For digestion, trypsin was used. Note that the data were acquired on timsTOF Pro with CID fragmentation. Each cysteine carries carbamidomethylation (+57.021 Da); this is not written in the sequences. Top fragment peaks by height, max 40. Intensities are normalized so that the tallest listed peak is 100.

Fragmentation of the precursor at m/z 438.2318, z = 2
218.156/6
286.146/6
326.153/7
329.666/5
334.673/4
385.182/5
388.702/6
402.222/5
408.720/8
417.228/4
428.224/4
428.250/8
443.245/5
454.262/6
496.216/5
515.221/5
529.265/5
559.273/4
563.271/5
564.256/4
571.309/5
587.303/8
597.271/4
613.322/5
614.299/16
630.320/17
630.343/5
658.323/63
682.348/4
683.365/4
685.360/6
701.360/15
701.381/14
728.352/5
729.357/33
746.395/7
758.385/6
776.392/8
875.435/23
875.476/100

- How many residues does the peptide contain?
  The peptide has 8 residues.

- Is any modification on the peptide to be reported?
  The answer is no.

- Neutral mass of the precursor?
  Computed: 874.449 Da. Method: (m/z − 1.00728) × 2.

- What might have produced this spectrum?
  VGRDTEAK (confidence 98%)

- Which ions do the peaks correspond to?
  329.666 b6++; 388.702 y7++; 428.224 b4; 529.265 b5; 563.271 y5; 630.320 a6; 658.323 b6; 701.360 y6-H2O; 729.357 b7; 758.385 y7-H2O; 776.392 y7

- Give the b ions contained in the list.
  b4, b5, b6 and b7.